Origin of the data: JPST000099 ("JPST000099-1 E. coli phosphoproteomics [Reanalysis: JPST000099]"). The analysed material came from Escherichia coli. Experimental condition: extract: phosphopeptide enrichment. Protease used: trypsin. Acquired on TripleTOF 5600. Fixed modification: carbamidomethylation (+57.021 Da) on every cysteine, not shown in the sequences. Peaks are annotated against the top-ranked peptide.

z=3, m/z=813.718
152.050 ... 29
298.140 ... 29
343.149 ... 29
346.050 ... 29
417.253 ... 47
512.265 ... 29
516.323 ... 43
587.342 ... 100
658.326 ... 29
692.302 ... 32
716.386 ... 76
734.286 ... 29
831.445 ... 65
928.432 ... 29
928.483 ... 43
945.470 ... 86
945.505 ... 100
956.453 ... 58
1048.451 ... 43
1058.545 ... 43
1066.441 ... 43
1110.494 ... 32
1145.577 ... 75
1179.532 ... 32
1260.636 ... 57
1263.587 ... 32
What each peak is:
y3 +IER: 417.25
y4 +V: 516.32
y5 +A: 587.34
y6 +E: 716.39
y8 +ND: 945.47
y9 +I: 1058.55
y10 +S: 1145.58
b6: 692.30
b9 +CDV: 1066.44
b10 +L: 1179.53
y8-NH3: 928.43
Candidate: ELAGW(kyn)MCDVLDSINDEAVIER
Estimated probability: 80%
Other possibilities: -